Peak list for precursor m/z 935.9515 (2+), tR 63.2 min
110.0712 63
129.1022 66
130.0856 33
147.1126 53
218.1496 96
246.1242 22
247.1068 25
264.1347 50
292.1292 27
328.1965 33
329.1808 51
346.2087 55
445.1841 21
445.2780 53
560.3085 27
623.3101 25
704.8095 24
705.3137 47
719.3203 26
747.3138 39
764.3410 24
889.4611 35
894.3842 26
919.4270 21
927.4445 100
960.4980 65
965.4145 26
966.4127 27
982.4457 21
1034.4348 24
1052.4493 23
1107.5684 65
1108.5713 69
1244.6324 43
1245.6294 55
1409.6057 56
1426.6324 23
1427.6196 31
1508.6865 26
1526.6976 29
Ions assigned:
| m/z | ion |
|---|---|
| 110.07 | H immonium |
| 129.10 | y1-18 |
| 130.09 | y1-17 |
| 147.11 | y1 |
| 218.15 | y2 |
| 264.13 | a2 |
| 292.13 | b2 |
| 328.20 | y3-18 |
| 329.18 | y3-17 |
| 346.21 | y3 |
| 445.28 | y4 |
| 560.31 | y5 |
| 704.81 | b12-18(2+) |
| 705.31 | b12-17(2+) |
| 747.31 | b6-17 |
| 764.34 | b6 |
| 889.46 | y8 |
| 894.38 | b7-17 |
| 927.44 | precursor-17(2+) |
| 960.50 | y9 |
| 965.41 | b8-17 |
| 966.41 | b8-17+i |
| 982.45 | b8 |
| 1052.45 | b9-17 |
| 1107.57 | y10 |
| 1108.57 | y10+i |
| 1244.63 | y11 |
| 1245.63 | y11+i |
| 1409.61 | b12-17 |
| 1426.63 | b12 |
| 1508.69 | b13-17 |
Possible sequences: {"QYTSFHFASLEDVQAK": "99%"}
Mods: none; Elemental formula: C85H123N21O27; Error: -0.7 ppm; Observed mass: 1869.888 Da

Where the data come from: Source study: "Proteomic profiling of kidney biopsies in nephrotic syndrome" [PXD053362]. Species sampled: Homo sapiens. The sample: material: laser-microdissected kidney biopsy tissue (FFPE); clinical group: idiopathic nephrotic syndrome. Proteolysis was carried out with trypsin. The spectra come from Orbitrap Exploris 480, and fragmentation was by HCD.